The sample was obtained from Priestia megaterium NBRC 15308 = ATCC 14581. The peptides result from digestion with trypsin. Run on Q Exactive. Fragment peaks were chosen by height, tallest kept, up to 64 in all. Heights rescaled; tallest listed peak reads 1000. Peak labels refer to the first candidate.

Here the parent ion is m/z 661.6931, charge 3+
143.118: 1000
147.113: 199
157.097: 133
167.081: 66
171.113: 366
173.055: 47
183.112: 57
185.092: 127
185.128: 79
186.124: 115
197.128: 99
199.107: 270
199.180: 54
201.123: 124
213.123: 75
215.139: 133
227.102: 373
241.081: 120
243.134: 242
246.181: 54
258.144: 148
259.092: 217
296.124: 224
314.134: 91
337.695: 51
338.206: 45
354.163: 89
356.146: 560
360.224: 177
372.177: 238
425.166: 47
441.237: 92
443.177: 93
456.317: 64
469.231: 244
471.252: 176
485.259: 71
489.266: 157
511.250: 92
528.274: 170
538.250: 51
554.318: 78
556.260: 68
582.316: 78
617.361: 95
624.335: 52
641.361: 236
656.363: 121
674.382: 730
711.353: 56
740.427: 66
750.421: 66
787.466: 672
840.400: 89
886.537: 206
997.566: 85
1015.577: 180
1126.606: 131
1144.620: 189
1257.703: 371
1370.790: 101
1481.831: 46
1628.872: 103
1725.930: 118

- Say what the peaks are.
  147.11 is y_1+ +K; 246.18 is y_2+ +V; 360.22 is y_3+ +N; 489.27 is y_4+ +E; 617.36 is y_5+ +K; 674.38 is y_6+ +G; 337.70 is y_6++; 787.47 is y_7+ +L; 886.54 is y_8+ +V; 1015.58 is y_9+ +E; 1144.62 is y_10+ +E; 1257.70 is y_11+ +L; 1370.79 is y_12+ +I; 750.42 is y_13++ +E; 1628.87 is y_14+ +E; 1725.93 is y_15+ +P; 171.11 is b_2+ +GL; 258.14 is b_3+ +S; 471.25 is y_4-H2O+; 997.57 is y_9-H2O+; 1126.61 is y_10-H2O+; 1481.83 is y_13-H2O+; 143.12 is a_2+; 157.10 is internal SP-CO; 167.08 is internal SP-H2O; 183.11 is internal LS-H2O; 185.09 is internal SP; 186.12 is internal GK; 199.11 is internal PE-CO; 201.12 is internal LS; 215.14 is internal EI-CO; 227.10 is internal PE; 241.08 is internal EE-H2O; 243.13 is internal EI; 259.09 is internal EE; 296.12 is internal SPE-H2O; 314.13 is internal SPE; 354.16 is internal EEI-H2O; 356.15 is internal PEE; 372.18 is internal EEI; 443.18 is internal SPEE; 469.23 is internal PEEI; 485.26 is internal EEIL; 582.32 is internal PEEIL; 711.35 is internal PEEILE

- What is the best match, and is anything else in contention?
  GLSPEEILEEVLGKENVK
Probability correct: 99%

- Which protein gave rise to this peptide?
  33 kDa chaperonin (hslO, A0A0B6AGH7), residues 209 to 226.